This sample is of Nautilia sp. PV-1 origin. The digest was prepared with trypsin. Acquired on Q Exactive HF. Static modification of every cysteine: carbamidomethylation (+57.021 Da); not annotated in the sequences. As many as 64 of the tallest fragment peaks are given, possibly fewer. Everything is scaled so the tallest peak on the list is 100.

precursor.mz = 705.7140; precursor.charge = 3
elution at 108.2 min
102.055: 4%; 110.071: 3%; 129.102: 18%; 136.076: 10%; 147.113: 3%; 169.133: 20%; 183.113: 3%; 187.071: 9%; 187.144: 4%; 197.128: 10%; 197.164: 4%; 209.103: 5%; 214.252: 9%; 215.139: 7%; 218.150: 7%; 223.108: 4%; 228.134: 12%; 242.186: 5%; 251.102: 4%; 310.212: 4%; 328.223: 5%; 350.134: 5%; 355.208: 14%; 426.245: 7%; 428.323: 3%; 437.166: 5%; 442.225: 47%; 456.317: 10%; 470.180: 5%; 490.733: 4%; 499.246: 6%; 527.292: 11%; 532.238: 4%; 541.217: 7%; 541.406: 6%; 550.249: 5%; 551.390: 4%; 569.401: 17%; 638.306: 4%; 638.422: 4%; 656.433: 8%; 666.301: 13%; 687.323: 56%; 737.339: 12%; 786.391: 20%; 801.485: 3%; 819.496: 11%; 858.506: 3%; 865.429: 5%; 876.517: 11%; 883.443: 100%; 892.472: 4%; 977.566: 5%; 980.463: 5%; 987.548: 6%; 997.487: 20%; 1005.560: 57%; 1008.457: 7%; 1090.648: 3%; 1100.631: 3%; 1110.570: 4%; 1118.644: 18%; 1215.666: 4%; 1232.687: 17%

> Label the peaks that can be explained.
147.113 is y1 +K; 218.150 is y2 +A; 355.208 is y3 +H; 426.245 is y4 +A; 527.292 is y5 +T; 687.323 is y6 +C; 786.391 is y7 +V; 883.443 is y8 +P; 442.225 is y8(2+); 997.487 is y9 +N; 499.246 is y9(2+); 1110.570 is y10 +L; 242.186 is b2 +KL; 456.317 is b4 +TI; 569.401 is b5 +I; 656.433 is b6 +S; 819.496 is b7 +Y; 876.517 is b8 +G; 1005.560 is b9 +E; 1118.644 is b10 +L; 1232.687 is b11 +N; 129.102 is y1-H2O; 865.429 is y8-H2O; 980.463 is y9-NH3; 490.733 is y9-NH3(2+); 551.390 is b5-H2O; 638.422 is b6-H2O; 801.485 is b7-H2O; 858.506 is b8-H2O; 987.548 is b9-H2O; 1100.631 is b10-H2O; 1215.666 is b11-NH3; 428.323 is a4; 541.406 is a5; 977.566 is a9; 1090.648 is a10; 169.133 is int(PV-CO); 187.071 is int(GE); 187.144 is int(LT-CO); 197.128 is int(PV); 209.103 is int(AH); 215.139 is int(LT); 223.108 is int(SY-CO); 228.134 is int(LN); 251.102 is int(SY); 310.212 is int(LTI-H2O); 328.223 is int(LTI); 350.134 is int(YGE); 437.166 is int(SYGE); 470.180 is int(CTAH); 666.301 is int(PVCTAH); 102.055 is imm E; 110.071 is imm H; 136.076 is imm Y

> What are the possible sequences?
  KLTIISYGELNPVCTAHAK [very high, 99%]

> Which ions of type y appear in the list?
y1, y2, y3, y4, y5, y6, y7, y8, y9 and y10.